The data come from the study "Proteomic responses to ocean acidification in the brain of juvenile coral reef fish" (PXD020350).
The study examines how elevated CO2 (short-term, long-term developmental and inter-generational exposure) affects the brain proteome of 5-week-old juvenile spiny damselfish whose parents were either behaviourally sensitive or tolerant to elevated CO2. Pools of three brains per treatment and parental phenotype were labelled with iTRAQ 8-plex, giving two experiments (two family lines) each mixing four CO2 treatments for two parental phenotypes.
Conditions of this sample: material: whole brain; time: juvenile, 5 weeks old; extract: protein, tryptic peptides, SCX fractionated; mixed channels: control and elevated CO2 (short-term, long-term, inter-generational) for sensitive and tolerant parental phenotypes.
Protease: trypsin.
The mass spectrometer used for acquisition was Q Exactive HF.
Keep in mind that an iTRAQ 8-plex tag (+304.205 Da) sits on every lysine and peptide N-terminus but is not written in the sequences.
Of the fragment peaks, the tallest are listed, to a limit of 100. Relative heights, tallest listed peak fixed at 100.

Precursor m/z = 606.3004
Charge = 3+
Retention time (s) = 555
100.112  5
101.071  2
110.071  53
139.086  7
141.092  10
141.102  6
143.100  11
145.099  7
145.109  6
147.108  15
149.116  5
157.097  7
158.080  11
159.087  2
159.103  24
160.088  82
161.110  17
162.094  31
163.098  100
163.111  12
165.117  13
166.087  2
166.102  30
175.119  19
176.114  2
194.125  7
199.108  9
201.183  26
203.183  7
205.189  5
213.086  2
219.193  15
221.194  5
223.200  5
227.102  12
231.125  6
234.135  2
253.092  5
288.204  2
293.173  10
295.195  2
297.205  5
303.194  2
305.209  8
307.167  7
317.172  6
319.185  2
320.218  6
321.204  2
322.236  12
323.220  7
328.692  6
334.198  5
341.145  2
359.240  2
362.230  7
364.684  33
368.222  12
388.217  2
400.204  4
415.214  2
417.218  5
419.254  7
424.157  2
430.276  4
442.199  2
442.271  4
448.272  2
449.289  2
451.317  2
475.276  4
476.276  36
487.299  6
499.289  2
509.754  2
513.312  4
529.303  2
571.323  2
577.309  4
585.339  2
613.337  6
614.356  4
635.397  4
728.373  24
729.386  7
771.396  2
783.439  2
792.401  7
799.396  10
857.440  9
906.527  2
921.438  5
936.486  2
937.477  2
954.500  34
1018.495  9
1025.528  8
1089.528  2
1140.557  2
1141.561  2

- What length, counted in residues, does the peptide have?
  The peptide has 15 residues.

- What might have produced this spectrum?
  GGGHDAPENTM[Oxidation]AAIR
P(correct): 99%

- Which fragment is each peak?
  110.071: imm H
175.119: y(1)
288.204: y(2)
305.209: tag ion
307.167: b(4)(2+)
341.145: internal PEN
359.240: y(3)
362.230: b(1)
364.684: b(5)(2+)
400.204: b(6)(2+)
419.254: b(2)
430.276: y(4)
476.276: b(3)
509.754: y(9)(2+)
513.312: y(5)-64
577.309: y(5)
585.339: a(4)
613.337: b(4)
614.356: y(6)-64
792.401: y(7)
799.396: b(6)
857.440: y(8)-64
921.438: y(8)
954.500: y(9)-64
1018.495: y(9)
1025.528: y(10)-64
1089.528: y(10)
1140.557: y(11)-64
1141.561: y(11)-64+i